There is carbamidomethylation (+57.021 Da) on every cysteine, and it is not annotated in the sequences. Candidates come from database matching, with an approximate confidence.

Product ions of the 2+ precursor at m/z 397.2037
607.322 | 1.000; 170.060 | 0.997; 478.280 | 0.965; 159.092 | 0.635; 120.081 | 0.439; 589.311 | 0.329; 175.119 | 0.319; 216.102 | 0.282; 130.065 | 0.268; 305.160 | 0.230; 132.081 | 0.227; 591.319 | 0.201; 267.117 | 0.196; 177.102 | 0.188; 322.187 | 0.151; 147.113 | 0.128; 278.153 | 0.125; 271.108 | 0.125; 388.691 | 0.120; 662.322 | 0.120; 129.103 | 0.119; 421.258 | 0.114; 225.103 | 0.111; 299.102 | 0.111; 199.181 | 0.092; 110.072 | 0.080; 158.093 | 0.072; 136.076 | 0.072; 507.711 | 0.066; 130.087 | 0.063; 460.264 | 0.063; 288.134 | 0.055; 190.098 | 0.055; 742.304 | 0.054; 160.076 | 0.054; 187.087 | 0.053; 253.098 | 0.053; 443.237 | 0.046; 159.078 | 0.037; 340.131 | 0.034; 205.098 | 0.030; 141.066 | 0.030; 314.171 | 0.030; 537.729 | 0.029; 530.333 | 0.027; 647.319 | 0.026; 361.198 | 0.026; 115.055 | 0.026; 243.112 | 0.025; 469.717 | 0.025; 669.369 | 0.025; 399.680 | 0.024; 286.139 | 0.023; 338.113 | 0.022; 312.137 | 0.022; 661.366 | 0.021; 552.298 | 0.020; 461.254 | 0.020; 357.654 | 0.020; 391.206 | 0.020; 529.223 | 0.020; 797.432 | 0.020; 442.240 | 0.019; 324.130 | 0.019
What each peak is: 175.119 (y1); 322.187 (y2); 421.258 (y3); 478.280 (y4); 607.322 (y5); 158.093 (y1-NH3); 305.160 (y2-NH3); 461.254 (y4-NH3); 589.311 (y5-H2O); 288.134 (a2); 388.691 (p-NH3 2+); 286.139 (internal-EGV); 120.081 (imm(F)); 159.092 (imm(W))
Putative peptide: WEGVFR
Probability correct: 99%
Mass error: +1.2 ppm
Explained intensity: 50%
Cleavages seen: 5 of 5
Taxon: Homo sapiens
Neutral mass: 792.393 Da
Residues the ladder does not order: none

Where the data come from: Sample species: Homo sapiens. Peptides were generated by digestion with trypsin. Fragmentation mode: HCD.